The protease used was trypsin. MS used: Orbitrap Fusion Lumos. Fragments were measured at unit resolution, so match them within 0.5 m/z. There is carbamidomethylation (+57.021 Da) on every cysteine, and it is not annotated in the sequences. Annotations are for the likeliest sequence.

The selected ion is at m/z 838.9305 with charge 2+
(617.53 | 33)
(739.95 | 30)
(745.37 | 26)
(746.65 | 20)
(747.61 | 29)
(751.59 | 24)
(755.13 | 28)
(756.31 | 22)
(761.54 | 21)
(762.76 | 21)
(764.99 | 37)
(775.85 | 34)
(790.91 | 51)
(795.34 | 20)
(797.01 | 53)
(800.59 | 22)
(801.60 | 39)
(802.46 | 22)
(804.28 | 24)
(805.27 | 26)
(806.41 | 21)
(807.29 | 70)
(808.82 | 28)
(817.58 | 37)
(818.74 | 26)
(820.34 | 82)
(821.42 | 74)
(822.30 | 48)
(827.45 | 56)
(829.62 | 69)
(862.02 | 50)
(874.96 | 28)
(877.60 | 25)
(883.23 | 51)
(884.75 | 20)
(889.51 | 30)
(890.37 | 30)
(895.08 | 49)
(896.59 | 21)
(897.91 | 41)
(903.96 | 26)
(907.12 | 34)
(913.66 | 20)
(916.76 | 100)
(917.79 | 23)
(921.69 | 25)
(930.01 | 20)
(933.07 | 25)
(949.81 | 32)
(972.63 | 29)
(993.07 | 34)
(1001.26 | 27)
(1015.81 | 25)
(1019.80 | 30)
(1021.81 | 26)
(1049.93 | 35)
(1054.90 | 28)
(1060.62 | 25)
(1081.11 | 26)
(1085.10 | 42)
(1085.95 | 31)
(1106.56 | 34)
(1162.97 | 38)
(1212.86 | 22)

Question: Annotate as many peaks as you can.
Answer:
- 617.53: y7
- 746.65: y8 +E
- 916.76: y10 +GL
- 1015.81: y11 +V
- 1162.97: y12 +F
- 745.37: y14²⁺ +YY
- 761.54: b6
- 1060.62: b9 +GLE
- 800.59: b7-H2O
- 913.66: b8-H2O
- 1212.86: b11-H2O
- 917.79: y10 M+1

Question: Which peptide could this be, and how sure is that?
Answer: STYYFVGLEGISVGGK
Posterior probability: 99%

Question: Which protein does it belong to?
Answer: nepenthesin (SELMODRAFT_64201, D8QRR7), residues 196 to 211.

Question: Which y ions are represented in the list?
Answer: y7, y8, y10, y11, y12 and y14.